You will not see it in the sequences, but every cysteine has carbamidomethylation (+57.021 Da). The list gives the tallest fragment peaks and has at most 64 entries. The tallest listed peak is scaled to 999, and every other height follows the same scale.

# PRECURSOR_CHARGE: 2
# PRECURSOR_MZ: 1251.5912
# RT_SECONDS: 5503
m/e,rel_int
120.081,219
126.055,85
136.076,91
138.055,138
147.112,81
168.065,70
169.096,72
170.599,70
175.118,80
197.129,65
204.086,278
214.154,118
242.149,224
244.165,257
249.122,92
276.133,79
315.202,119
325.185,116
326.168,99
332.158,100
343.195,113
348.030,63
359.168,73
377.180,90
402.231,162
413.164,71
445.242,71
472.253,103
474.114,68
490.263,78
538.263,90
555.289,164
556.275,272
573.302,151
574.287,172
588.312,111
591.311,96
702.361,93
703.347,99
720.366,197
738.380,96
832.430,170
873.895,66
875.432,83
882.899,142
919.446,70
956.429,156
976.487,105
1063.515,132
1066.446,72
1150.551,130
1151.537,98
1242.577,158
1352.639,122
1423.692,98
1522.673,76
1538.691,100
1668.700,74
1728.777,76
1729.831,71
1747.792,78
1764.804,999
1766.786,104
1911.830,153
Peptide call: QLTFTFPEDATTSSGSPFWSAPK
Match probability: 0.99
Modified residues: none
Elemental formula: C115H164N26O37
Bond coverage: 17 of 22
Observed mass: 2501.168 Da
Residues whose order the peaks leave open: Q1-L2, P7-E8, G15-S16, P17-F18
Annotated peaks: imm. F (120.081) | y(1) (147.112) | internal-AP (169.096) | a(2) (214.154) | b(2) (242.149) | y(2) (244.165) | internal-TF (249.122) | y(3) (315.202) | b(3)-H2O (325.185) | b(3)-NH3 (326.168) | internal-SPF (332.158) | b(3) (343.195) | y(4) (402.231) | internal-PEDA (413.164) | b(4)-H2O (472.253) | b(4) (490.263) | b(5)-H2O (573.302) | b(5)-NH3 (574.287) | y(5) (588.312) | b(5) (591.311) | y(14)-H2O 2+ (703.347) | b(6)-H2O (720.366) | b(6) (738.380) | y(7) (832.430) | y(17)-H2O 2+ (873.895) | y(17) 2+ (882.899) | y(18) 2+ (956.429) | y(9) (976.487) | y(10) (1063.515) | b(10) (1150.551) | precursor-H2O 2+ (1242.577) | b(12) (1352.639) | y(14) (1423.692) | y(15) (1538.691) | y(17)-NH3 (1747.792) | y(17) (1764.804)

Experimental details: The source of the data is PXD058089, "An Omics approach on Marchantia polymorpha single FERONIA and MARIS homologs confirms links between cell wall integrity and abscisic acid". Sampled organism(s): Marchantia polymorpha. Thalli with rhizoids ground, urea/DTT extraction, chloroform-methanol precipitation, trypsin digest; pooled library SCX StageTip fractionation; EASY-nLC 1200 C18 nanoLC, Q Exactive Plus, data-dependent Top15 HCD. The sample: run type: fraction series; material: thallus with rhizoids; pooled conditions: Tak-1, Tak-2, Mpfer-1, Mpmri-1; extract: strong cation exchange fractionation; fraction: SCX fraction 6. Enzyme: trypsin. Spectra were acquired by HCD fragmentation; the instrument was Q Exactive Plus.